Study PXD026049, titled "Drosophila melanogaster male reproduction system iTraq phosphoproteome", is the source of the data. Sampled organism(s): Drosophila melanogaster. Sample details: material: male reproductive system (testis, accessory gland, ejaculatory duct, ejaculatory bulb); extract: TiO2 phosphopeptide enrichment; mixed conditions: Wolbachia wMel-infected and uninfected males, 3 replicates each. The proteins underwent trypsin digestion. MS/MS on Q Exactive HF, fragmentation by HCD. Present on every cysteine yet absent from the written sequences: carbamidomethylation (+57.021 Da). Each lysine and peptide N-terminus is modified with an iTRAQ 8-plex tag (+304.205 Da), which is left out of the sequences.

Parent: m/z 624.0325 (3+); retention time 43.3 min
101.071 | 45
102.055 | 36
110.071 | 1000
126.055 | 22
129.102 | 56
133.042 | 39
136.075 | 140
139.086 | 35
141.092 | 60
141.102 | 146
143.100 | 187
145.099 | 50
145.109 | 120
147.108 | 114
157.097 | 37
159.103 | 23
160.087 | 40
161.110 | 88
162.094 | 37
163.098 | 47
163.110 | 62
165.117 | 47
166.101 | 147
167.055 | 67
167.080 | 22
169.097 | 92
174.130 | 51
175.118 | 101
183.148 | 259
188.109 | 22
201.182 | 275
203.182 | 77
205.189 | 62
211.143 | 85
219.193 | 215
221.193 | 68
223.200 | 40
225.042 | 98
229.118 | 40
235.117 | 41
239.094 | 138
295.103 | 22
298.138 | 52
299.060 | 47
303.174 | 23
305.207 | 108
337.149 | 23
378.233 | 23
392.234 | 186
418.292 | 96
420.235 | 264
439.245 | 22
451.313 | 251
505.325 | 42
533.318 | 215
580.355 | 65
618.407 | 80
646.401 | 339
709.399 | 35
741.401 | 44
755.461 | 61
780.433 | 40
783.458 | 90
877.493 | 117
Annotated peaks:
- 451.31: y1
- 580.36: y2
- 709.40: y3
- 780.43: y4
- 439.25: y5(2+)
- 420.24: b1
- 533.32: b2
- 646.40: b3
- 783.46: b4
- 392.23: b4(2+)
- 505.33: a2
- 618.41: a3
- 755.46: a4
- 141.10: PA-CO internal
- 169.10: PA internal
- 183.15: PL-CO internal
- 211.14: PL internal
- 235.12: HP internal
- 298.14: PAE internal
- 102.06: imm. E
- 110.07: imm. H
- 305.21: cleaved tag
Hits:
* DLLHPLPAEEK (almost certain, 99%)
Mods: only the fixed ones; Formula: C71[13C]14H140N20[15N]2O24; Theoretical neutral mass: 1869.0821 Da; Error: -3.4 ppm; Matched intensity: 53%; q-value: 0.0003; Protein match: 40S ribosomal protein S27 (RpS27, Q9VBU9); Position in protein: 6-16; Precursor neutral mass: 1869.076 Da; Order not shown by the fragments: P5-L6